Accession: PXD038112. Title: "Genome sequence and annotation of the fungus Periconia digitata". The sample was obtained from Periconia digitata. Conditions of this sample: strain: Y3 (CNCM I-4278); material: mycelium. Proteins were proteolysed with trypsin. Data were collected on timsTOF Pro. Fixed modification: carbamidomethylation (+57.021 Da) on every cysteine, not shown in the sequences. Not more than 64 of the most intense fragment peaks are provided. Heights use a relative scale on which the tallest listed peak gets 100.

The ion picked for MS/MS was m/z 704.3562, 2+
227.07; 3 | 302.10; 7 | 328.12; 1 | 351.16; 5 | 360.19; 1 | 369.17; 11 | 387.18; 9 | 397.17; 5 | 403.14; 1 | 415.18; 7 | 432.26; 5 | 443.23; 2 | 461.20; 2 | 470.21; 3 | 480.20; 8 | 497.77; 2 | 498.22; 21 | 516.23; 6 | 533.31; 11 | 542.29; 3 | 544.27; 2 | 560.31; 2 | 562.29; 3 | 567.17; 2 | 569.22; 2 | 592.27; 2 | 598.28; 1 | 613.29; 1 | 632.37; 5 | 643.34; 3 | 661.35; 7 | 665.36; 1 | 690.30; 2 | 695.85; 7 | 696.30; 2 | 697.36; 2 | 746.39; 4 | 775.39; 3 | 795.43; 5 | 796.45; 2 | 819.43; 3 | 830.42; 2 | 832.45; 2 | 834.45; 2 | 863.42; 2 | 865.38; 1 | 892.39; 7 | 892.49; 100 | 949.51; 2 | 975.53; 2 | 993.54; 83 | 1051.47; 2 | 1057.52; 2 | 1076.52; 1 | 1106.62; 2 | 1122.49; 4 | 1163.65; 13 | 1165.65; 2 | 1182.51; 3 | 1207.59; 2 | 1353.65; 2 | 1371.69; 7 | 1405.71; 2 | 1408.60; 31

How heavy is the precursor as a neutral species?
Using (m/z − 1.00728) × 2, the mass is 1406.698 Da.

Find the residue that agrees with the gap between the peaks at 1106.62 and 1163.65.
The spacing of 57.03 matches glycine (G), whose residue mass is 57.02.

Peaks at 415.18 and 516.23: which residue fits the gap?
The interval measures 101.05 and matches threonine (T), residue mass 101.05.

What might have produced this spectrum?
EDGITPYVTVWK (99%)

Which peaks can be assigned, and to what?
892.49 (y7); 993.54 (y8); 498.22 (b5-H2O); 1163.65 (y10); 533.31 (y4); 387.18 (a4); 695.85 (precursor-NH3++); 302.10 (b3); 415.18 (b4); 516.23 (b5); 795.43 (y6); 432.26 (y3); 397.17 (b4-H2O); 632.37 (y5); 746.39 (int(PYVTVW)); 227.07 (b2-H2O); 1057.52 (b10-H2O); 1106.62 (y9); 975.53 (y8-H2O); 560.31 (int(PYVTV)); 360.19 (int(PYV))